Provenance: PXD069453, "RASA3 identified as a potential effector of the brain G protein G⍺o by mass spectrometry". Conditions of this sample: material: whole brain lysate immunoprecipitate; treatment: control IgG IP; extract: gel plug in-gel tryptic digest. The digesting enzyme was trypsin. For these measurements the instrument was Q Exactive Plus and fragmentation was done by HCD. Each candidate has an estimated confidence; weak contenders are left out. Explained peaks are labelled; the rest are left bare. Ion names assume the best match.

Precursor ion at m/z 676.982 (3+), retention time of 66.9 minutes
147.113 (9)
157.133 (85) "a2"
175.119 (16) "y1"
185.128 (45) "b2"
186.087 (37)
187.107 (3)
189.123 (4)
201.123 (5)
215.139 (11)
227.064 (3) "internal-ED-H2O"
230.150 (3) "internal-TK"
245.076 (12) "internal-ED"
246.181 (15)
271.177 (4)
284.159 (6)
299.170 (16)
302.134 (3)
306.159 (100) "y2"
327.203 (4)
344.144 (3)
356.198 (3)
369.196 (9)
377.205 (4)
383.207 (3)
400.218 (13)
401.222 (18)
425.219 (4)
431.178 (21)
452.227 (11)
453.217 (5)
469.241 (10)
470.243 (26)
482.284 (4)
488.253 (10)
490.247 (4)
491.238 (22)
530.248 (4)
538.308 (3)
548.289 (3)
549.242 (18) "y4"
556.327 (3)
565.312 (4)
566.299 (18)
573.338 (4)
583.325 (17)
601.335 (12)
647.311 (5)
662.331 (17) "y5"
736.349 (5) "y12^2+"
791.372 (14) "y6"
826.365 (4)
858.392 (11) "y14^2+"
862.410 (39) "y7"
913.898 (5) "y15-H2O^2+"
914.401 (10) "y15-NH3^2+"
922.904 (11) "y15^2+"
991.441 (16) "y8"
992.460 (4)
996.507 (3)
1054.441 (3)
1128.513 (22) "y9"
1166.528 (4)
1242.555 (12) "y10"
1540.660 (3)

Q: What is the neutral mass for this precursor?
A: By the relation M = (m/z − 1.00728) × 3, M is 2027.924 Da.

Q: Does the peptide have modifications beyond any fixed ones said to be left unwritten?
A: Yes, the following: deamidation on Q12.

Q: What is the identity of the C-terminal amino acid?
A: R (arginine).

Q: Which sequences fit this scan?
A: ALEDETKNHEAQ(deam)IQDMR
Certainty: 0.99

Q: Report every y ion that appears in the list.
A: y1, y2, y4, y5, y6, y7, y8, y9, y10, y12, y14 and y15.

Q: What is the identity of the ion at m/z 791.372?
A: Assignment for m/z 791.372: y6, i.e. the last 6 residues (QIQDMR), charge 1+.

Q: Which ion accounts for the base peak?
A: The ion at m/z 306.159 is y2, corresponding to the last 2 residues (MR), charge 1+.